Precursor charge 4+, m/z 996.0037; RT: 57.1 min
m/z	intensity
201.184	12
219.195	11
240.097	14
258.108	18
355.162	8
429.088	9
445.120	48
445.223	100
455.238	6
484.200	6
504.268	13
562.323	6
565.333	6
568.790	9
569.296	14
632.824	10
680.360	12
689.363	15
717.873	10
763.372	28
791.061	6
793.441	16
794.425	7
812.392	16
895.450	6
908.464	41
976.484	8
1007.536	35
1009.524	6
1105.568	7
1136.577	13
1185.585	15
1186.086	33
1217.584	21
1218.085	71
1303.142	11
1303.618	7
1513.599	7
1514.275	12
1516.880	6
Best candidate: (itraq8)-LM(ox)DLDVEQLGIPEQEYSC(cam)VVK(itraq8)M(ox)PSGEFAR, probability 90%
Modified residues: an iTRAQ 8-plex tag on the N-terminus, oxidation on M2, carbamidomethylation on C18, an iTRAQ 8-plex tag on K21 and oxidation on M22 | Calculated mass: 3979.9831 Da | Matched intensity: 33% | Backbone bonds with an ion: 8 of 28 | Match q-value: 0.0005 | From protein: Proliferating cell nuclear antigen (Pcna, P04961) | Precursor neutral mass: 3979.986 Da | Residues whose order the peaks leave open: L1-M2, Q8-I11, P12-M22, P23-R29
Explained peaks:
763.372  y7
1217.584  y18++
565.333  b2
680.360  b3
793.441  b4
908.464  b5
1007.536  b6
1136.577  b7
1185.585  y18-CH4SO++
355.162  int. PEQ
484.200  int. PEQE
1186.086  y18-CH4SO++ M+1

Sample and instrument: The sample derives from Rattus rattus. Conditions of this sample: material: INS-1E insulinoma cells; strain: INS-1E. Digestion enzyme: trypsin. Fragmentation: HCD; instrument: LTQ Orbitrap Velos.